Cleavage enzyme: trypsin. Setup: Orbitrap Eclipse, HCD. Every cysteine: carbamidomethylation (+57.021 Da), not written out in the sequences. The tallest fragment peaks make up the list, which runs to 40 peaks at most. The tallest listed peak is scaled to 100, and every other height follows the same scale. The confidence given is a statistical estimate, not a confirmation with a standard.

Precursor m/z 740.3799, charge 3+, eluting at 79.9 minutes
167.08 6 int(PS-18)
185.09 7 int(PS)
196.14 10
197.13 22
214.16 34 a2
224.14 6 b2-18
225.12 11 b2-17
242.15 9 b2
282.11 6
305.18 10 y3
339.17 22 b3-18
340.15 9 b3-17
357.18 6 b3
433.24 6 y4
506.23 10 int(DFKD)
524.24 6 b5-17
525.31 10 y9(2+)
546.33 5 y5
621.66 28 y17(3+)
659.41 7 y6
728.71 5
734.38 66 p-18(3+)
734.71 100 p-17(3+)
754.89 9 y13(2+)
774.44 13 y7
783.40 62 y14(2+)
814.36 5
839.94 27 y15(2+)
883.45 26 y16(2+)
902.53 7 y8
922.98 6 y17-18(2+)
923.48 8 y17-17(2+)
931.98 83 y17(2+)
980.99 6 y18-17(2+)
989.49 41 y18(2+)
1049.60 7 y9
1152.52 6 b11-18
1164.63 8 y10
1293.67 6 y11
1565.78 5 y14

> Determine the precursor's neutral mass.
Mass (neutral) 2218.118 Da, computed as (m/z − 1.00728) × 3.

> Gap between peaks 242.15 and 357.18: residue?
Peak-to-peak difference 115.03; matches aspartate (D), residue mass 115.03.

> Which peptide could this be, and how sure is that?
QIDPSLGSQEDFKDLLQSAK
Reliability: 99%
Alternative assignments: n/a